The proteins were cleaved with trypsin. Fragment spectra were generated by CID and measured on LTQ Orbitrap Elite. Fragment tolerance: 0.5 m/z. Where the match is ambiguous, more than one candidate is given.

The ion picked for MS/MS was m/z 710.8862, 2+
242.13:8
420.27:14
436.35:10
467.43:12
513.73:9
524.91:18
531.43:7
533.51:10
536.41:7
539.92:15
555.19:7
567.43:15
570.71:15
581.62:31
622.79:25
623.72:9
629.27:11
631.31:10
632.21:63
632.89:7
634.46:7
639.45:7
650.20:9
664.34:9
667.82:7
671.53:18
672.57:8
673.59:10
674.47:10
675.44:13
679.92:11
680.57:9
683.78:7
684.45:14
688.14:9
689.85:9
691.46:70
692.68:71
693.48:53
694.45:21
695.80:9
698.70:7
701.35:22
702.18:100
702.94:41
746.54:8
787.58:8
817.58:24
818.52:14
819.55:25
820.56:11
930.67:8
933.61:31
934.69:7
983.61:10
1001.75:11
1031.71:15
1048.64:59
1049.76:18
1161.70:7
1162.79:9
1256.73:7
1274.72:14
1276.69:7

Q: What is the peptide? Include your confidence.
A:
  GTTIDNKGTISSVK [0.99]

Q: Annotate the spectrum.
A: 242.13 b_3-H2O | 420.27 y_4 | 467.43 y_9 2+ | 524.91 y_10 2+ | 533.51 y_5 | 581.62 y_11 2+ | 632.21 y_12 2+ | 634.46 y_6 | 691.46 y_7 | 702.18 prec-H2O 2+ | 787.58 b_8 | 819.55 y_8 | 820.56 y_8 isotope | 933.61 y_9 | 934.69 y_9 isotope | 983.61 b_10-H2O | 1048.64 y_10 | 1049.76 y_10 isotope | 1161.70 y_11 | 1256.73 b_13-H2O | 1274.72 b_13

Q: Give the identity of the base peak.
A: What appears at m/z 702.18 is prec-H2O 2+, namely the whole peptide after loss of water.

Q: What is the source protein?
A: Cell wall protein V (cwpV, B6EFG6), residues 470 to 483 (shared; other genes: 2).

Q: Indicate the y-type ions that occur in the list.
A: y4, y5, y6, y7, y8, y9, y10, y11 and y12.